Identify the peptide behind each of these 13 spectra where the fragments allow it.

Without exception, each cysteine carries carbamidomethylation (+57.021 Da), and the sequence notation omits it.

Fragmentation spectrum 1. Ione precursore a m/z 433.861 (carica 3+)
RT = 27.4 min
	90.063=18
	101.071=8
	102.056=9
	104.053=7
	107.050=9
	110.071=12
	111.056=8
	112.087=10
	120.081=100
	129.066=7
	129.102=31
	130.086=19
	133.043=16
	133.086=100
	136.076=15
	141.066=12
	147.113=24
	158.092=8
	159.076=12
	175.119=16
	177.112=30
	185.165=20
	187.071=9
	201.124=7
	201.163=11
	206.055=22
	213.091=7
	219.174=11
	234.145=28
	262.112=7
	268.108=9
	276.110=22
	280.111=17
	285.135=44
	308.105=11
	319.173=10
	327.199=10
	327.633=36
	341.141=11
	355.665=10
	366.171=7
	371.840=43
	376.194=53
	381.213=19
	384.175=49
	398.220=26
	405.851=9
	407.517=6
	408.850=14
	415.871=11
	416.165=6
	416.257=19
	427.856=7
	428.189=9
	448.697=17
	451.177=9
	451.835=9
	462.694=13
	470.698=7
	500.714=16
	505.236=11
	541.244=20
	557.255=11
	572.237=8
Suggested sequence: GEIVNMLEGSGR, carrying a calcium ion in place of two protons (+37.947 Da) at an undetermined site
How sure: 0.90
Fragment assignments: y1 at 175.119, y3 at 319.173, y4 at 376.194, y8++ at 451.177, y9++ at 500.714, y10++ at 557.255, y10+++ at 371.840, b2 at 187.071, y1-NH3 at 158.092, b4-H2O at 381.213, a2 at 159.076, prec-H2O+++ at 427.856, prec-NH3+++ at 428.189, imm. E at 102.056, imm. M at 104.053, imm. R-NH3 at 112.087

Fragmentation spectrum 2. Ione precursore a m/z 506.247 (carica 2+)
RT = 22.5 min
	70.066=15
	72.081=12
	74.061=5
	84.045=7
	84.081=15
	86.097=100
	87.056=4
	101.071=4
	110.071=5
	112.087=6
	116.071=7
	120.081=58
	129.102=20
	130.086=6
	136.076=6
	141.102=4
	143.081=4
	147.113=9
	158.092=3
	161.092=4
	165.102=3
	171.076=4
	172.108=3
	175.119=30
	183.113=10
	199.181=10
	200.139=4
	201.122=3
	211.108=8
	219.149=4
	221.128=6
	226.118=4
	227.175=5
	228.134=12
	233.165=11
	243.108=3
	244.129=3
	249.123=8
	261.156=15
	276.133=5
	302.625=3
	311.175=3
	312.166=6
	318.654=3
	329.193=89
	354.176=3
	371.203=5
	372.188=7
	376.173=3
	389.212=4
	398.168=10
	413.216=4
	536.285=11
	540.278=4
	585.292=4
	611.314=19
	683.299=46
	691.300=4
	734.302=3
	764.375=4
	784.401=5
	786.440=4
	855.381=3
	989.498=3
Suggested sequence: FLDAVDPGR plus a sodium ion in place of a proton (+21.982 Da), site not determined
How sure: 0.80
Fragment assignments: y1 at 175.119, y3 at 329.193, y7++ at 376.173, b2 at 261.156, b3 at 398.168, b6 at 683.299, y1-NH3 at 158.092, y3-NH3 at 312.166, y7-NH3 at 734.302, a2 at 233.165, imm. P at 70.066, imm. V at 72.081, imm. L/I at 86.097, imm. R-NH3 at 112.087, imm. F at 120.081

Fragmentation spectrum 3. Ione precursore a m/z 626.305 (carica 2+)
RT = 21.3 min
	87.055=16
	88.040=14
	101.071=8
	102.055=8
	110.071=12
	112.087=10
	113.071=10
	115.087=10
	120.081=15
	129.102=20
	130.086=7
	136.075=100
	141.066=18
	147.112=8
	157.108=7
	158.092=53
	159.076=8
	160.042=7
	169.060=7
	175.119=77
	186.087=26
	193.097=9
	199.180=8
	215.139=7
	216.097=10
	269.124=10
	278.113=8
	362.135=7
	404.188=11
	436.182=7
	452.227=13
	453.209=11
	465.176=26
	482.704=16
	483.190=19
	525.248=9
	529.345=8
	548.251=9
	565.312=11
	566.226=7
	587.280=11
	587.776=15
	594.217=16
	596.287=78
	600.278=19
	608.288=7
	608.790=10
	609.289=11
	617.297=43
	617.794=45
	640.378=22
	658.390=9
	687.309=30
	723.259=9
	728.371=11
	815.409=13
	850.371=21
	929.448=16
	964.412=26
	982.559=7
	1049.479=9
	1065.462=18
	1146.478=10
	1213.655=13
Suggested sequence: AAVGQEEIQLR, carrying a calcium ion in place of two protons (+37.947 Da) at an undetermined site
How sure: 0.25
Fragment assignments: y1 at 175.119, y4 at 529.345, y5 at 658.390, b6 at 594.217, b7 at 723.259, b9 at 964.412, y1-H2O at 157.108, y1-NH3 at 158.092, y5-H2O at 640.378, y6-H2O++ at 404.188, a2 at 115.087, a6 at 566.226, prec-H2O++ at 617.297, prec-NH3++ at 617.794, imm. Q at 101.071, imm. E at 102.055, imm. R-NH3 at 112.087

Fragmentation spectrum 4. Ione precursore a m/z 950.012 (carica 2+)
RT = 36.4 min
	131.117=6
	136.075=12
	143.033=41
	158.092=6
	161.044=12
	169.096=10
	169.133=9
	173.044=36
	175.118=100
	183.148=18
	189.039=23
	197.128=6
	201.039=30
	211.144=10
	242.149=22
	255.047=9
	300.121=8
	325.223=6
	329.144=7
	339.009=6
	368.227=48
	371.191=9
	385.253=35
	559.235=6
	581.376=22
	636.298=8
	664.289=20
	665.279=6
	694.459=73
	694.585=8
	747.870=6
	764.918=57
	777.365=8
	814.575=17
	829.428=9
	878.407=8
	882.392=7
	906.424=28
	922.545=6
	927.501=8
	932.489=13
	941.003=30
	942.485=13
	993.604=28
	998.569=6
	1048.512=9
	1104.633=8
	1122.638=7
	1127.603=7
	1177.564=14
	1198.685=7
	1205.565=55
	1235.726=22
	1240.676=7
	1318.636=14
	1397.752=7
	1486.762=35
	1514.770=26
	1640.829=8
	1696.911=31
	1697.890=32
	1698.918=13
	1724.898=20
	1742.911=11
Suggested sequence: LQEAAELEAVELPVPIR and a sodium ion in place of a proton (+21.982 Da), position not fixed by the fragments
How sure: 0.90
Fragment assignments: y1 at 175.118, y3 at 385.253, y5 at 581.376, y6 at 694.459, y9 at 993.604, y10 at 1122.638, y11 at 1235.726, y14++ at 764.918, y15++ at 829.428, b2 at 242.149, b3 at 371.191, b6 at 664.289, b7 at 777.365, b8 at 906.424, b11 at 1205.565, b12 at 1318.636, b14 at 1514.770, b16 at 1724.898, y1-NH3 at 158.092, y3-NH3 at 368.227, y10-H2O at 1104.633, y15-NH3 at 1640.829, a11 at 1177.564, a14 at 1486.762, a16 at 1696.911, prec-H2O++ at 941.003, int(PV-CO) at 169.133, int(LP-CO) at 183.148, int(PV) at 197.128, int(LP) at 211.144, int(QEA) at 329.144

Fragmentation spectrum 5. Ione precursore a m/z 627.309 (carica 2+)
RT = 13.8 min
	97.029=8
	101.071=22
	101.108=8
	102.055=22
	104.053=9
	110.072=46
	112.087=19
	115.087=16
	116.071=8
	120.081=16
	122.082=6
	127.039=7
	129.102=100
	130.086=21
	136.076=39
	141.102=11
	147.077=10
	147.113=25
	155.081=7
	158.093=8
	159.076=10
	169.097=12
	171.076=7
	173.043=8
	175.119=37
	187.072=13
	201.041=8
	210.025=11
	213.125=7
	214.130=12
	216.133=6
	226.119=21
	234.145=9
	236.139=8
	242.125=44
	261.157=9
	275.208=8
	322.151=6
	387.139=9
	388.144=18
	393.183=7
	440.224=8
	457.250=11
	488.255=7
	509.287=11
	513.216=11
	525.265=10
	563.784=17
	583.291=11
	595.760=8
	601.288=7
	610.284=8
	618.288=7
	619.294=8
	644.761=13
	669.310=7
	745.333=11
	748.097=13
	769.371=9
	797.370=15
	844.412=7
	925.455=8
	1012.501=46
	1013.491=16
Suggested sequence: [+27.9949]-GRPAVCQPQGR
How sure: 0.75
Fragment assignments: y1 at 175.119, y4 at 457.250, y6 at 745.333, y7 at 844.412, y9 at 1012.501, b2 at 242.125, b5 at 509.287, b6 at 669.310, b7 at 797.370, y1-NH3 at 158.093, y4-NH3 at 440.224, b3-NH3 at 322.151, b4-NH3 at 393.183, a2 at 214.130, imm. Q at 101.071, imm. R-NH3 at 112.087

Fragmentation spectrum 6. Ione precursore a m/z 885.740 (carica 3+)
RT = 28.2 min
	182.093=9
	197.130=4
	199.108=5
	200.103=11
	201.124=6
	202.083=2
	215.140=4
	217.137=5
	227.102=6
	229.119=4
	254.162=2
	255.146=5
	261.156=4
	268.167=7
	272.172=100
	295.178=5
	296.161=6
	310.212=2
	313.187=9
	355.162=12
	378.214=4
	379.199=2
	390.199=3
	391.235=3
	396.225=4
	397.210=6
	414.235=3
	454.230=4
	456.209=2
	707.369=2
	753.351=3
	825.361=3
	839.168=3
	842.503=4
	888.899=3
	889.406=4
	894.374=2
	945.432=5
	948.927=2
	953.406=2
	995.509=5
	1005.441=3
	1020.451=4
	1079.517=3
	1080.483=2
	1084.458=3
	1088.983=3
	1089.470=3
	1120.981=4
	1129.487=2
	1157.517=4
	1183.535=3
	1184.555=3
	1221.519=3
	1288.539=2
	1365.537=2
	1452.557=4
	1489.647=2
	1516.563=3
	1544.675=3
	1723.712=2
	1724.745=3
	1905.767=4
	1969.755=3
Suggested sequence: QALTPEQVSFCATHMQQYM[+15.9949]DPR at M+1
How sure: 0.90
Fragment assignments: y2 at 272.172, y6 at 825.361, y8 at 1084.458, y9 at 1221.519, y14++ at 894.374, y18++ at 1120.981, b2 at 200.103, b3 at 313.187, b4 at 414.235, y2-H2O at 254.162, y2-NH3 at 255.146, y9-CH4SO at 1157.517, y18-CH4SO++ at 1088.983, b2-H2O at 182.093, b3-H2O at 295.178, b3-NH3 at 296.161, b4-H2O at 396.225, b4-NH3 at 397.210, int(LT-H2O) at 197.130, int(TP) at 199.108, int(LT) at 215.140, int(PE) at 227.102, int(PEQ) at 355.162, int(PEQV) at 454.230, int(TPEQ) at 456.209

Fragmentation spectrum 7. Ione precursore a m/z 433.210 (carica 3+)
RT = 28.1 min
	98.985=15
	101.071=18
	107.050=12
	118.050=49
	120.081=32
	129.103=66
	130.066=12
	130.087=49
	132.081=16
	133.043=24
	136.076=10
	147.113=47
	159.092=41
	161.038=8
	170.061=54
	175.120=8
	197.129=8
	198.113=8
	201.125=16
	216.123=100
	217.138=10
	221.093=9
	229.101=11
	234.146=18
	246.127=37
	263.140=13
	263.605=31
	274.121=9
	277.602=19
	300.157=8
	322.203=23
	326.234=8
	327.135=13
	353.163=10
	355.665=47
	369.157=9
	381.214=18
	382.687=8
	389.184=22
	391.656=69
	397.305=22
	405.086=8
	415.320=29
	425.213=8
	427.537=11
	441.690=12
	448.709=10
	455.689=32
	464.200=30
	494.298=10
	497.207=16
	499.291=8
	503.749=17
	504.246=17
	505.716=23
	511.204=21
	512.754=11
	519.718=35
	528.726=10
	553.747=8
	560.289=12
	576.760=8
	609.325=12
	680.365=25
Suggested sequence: not identified

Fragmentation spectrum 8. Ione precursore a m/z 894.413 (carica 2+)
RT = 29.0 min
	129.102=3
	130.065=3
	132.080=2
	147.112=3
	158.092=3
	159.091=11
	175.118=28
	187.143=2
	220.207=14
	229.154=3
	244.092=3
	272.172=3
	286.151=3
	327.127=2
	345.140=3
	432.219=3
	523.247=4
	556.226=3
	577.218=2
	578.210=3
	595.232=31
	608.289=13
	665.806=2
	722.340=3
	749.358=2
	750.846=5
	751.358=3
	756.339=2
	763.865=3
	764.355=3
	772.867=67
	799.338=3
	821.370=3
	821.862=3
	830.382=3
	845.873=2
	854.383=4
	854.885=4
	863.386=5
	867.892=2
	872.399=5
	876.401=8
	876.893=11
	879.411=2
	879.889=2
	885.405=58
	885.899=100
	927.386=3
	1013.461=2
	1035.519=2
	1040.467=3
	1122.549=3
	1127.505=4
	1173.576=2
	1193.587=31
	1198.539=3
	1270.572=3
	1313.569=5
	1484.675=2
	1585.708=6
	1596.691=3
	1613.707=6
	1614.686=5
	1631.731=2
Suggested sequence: QDTLDASLQSFQQER + a sodium ion in place of a proton (+21.982 Da) (site open)
How sure: 0.90
Fragment assignments: y1 at 175.118, y3 at 432.219, y8 at 1035.519, y9 at 1122.549, y10 at 1193.587, y11++ at 665.806, y12++ at 722.340, y13++ at 772.867, y14++ at 830.382, b2 at 244.092, b3 at 345.140, b5 at 595.232, b14 at 1613.707, y1-NH3 at 158.092, y2-H2O at 286.151, y11-NH3 at 1313.569, y13-H2O++ at 763.865, y13-NH3++ at 764.355, y14-H2O++ at 821.370, y14-NH3++ at 821.862, b3-H2O at 327.127, b5-H2O at 577.218, b5-NH3 at 578.210, a14 at 1585.708, prec-H2O++ at 885.405, prec-NH3++ at 885.899

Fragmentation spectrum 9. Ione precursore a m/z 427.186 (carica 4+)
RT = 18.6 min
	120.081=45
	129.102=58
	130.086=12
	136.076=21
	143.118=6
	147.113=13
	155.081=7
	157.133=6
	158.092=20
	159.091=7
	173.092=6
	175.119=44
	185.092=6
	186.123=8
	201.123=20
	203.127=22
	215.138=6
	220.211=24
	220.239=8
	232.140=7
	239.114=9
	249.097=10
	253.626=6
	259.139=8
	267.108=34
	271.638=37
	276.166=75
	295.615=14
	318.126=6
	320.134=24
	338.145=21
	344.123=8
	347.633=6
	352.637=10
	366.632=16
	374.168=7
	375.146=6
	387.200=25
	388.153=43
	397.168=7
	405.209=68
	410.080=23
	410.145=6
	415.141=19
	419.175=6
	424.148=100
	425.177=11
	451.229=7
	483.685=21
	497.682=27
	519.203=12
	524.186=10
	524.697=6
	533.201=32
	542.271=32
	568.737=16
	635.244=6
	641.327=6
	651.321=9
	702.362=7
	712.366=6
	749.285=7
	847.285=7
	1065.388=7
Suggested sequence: HEALENDFAVHETR with a calcium ion in place of two protons (+37.947 Da) (unlocalised)
How sure: 0.90
Fragment assignments: y1 at 175.119, y2 at 276.166, y3 at 405.209, y4 at 542.271, y4++ at 271.638, y6 at 712.366, y10+++ at 419.175, b2 at 267.108, b3 at 338.145, b4 at 451.229, b6++ at 366.632, b7 at 847.285, b7++ at 424.148, b8++ at 497.682, b9 at 1065.388, b9++ at 533.201, y1-NH3 at 158.092, y2-NH3 at 259.139, y3-H2O at 387.200, b2-H2O at 249.097, b3-H2O at 320.134, b7-H2O++ at 415.141, a2 at 239.114, imm. F at 120.081

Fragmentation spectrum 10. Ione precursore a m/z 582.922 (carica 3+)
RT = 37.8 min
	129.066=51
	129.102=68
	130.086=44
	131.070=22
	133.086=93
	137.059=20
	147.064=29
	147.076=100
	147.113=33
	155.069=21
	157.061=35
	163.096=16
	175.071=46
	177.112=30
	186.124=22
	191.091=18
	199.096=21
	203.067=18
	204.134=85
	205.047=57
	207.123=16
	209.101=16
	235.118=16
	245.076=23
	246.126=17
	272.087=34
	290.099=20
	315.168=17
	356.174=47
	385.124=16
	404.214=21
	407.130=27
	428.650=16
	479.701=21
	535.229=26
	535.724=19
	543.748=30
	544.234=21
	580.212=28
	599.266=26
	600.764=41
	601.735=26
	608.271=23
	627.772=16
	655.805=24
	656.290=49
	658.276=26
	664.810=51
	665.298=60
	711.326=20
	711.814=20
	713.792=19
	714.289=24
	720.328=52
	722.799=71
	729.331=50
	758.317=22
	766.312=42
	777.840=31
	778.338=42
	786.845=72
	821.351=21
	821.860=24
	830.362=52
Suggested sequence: SSDEIENAFQALAEGK plus a calcium ion in place of two protons (+37.947 Da), site not determined
How sure: 0.90
Fragment assignments: y1 at 147.113, y2 at 204.134, y4 at 404.214, y11++ at 608.271, y12++ at 664.810, y13++ at 729.331, y14++ at 786.845, y15++ at 830.362, b2 at 175.071, b3 at 290.099, y1-H2O at 129.102, y1-NH3 at 130.086, y2-H2O at 186.124, y3-H2O at 315.168, y11-H2O++ at 599.266, y12-H2O++ at 655.805, y13-H2O++ at 720.328, y14-H2O++ at 777.840, y14-NH3++ at 778.338, y15-H2O++ at 821.351, b2-H2O at 157.061, b3-H2O at 272.087, a2 at 147.076, int(SD) at 203.067, int(DE) at 245.076, y15-H2O++ 13C at 821.860

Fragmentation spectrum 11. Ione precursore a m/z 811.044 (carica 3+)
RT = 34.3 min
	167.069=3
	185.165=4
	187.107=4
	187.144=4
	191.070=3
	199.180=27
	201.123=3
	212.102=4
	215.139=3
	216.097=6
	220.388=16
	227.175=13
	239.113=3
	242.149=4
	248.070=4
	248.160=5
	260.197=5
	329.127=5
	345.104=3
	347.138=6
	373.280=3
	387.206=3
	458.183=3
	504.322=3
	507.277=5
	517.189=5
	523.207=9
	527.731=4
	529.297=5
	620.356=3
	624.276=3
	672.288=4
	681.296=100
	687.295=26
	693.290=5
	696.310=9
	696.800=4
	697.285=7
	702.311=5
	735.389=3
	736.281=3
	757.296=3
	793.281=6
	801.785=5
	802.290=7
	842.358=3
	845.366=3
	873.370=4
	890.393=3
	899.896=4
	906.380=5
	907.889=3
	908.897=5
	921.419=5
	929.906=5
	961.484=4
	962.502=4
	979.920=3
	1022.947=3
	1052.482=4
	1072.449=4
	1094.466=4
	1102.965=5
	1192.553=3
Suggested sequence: LLCSVIGGTDQAQWEDITGTTK with a calcium ion in place of two protons (+37.947 Da) (unlocalised)
How sure: 0.40
Fragment assignments: y2 at 248.160, y5 at 507.277, y6 at 620.356, y7 at 735.389, y16++ at 873.370, y17++ at 929.906, y19++ at 1022.947, y20++ at 1102.965, b2 at 227.175, b3 at 387.206, y13-NH3++ at 757.296, y20-NH3++ at 1094.466, a2 at 199.180

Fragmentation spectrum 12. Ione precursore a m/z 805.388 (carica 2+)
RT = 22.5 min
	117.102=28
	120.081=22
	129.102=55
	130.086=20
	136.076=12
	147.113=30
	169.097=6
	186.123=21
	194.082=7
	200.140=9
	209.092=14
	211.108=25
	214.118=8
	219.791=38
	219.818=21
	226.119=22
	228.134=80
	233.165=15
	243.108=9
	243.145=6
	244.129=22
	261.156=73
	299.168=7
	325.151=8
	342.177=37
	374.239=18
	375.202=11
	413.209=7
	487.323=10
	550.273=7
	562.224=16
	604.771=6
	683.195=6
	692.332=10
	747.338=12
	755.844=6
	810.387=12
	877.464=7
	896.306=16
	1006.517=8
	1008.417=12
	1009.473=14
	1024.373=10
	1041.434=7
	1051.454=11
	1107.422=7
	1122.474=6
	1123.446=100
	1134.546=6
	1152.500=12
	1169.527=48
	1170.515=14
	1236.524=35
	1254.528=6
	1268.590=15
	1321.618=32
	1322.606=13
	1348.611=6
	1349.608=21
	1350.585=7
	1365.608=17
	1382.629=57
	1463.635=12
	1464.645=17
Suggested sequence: VQNVCAQGEDILNK plus a sodium ion in place of a proton (+21.982 Da), site not determined
How sure: 0.90
Fragment assignments: y1 at 147.113, y2 at 261.156, y3 at 374.239, y4 at 487.323, y7 at 810.387, y10 at 1169.527, y11 at 1268.590, y12 at 1382.629, y13++ at 755.844, b2 at 228.134, b3 at 342.177, b9 at 1008.417, b10 at 1123.446, b11 at 1236.524, b12 at 1349.608, b13 at 1463.635, y1-H2O at 129.102, y1-NH3 at 130.086, y2-H2O at 243.145, y2-NH3 at 244.129, y10-NH3 at 1152.500, y12-NH3 at 1365.608, y13-NH3++ at 747.338, b2-NH3 at 211.108, b3-NH3 at 325.151, a2 at 200.140, a12 at 1321.618, int(NV-CO) at 186.123, int(NV) at 214.118, int(QN) at 243.108, b13 13C at 1464.645

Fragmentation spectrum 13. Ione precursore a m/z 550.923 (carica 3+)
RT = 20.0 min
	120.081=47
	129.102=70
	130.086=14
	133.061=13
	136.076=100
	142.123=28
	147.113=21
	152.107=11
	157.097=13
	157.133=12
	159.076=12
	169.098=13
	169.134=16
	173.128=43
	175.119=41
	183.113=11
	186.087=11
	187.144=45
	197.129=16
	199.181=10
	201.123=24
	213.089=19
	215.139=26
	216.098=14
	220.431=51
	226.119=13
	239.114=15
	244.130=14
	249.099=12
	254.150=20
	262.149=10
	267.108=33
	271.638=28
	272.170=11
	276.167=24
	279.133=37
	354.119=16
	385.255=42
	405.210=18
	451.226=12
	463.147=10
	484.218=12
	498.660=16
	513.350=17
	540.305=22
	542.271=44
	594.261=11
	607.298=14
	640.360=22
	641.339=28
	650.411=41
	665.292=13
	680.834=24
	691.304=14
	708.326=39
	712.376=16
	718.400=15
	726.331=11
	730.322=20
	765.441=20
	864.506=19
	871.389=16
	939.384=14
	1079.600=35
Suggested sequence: HEALEN[-17.0265]DFAVHETR
How sure: 0.70
Fragment assignments: y1 at 175.119, y2 at 276.167, y3 at 405.210, y4 at 542.271, y4++ at 271.638, y5 at 641.339, y6 at 712.376, b2 at 267.108, b4 at 451.226, b4++ at 226.119, b8 at 939.384, b2-H2O at 249.099, a2 at 239.114, imm. F at 120.081

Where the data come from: Proteins were subjected to digestion with trypsin. Instrument used: Q Exactive HF. Fragmentation used: HCD.